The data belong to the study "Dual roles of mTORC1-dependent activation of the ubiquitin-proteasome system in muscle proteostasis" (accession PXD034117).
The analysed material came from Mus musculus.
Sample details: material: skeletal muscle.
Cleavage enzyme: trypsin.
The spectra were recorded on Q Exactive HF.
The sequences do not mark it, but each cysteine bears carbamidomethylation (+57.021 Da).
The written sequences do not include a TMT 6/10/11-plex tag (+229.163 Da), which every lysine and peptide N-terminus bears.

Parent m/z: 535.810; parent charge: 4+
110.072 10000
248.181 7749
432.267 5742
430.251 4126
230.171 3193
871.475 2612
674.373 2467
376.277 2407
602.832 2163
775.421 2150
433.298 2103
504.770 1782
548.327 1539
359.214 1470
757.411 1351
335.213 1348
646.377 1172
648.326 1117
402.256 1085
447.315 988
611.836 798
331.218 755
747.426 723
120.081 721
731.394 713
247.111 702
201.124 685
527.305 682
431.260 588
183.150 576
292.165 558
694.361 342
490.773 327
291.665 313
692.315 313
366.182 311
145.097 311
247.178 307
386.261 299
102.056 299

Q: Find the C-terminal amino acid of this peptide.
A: Lysine [K].

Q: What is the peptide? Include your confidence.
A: TAPGSLDHITVVTADGK (near certain, 99%)

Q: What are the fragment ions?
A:
  376.277 y1
  433.298 y2
  548.327 y3
  331.218 b1
  402.256 b2
  871.475 b7
  504.770 b8²⁺
  611.836 b10²⁺
  602.832 b10-H2O²⁺
  110.072 imm H
  230.171 whole tag

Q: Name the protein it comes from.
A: Ribosome-recycling factor, mitochondrial (Mrrf, Q9D6S7), residues 111 to 127.

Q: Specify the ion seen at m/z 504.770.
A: The peak at m/z 504.770 is the ion b8²⁺, which here means the first 8 residues (TAPGSLDH), charge 2+.

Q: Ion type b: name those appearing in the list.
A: b1, b2, b7, b8 and b10.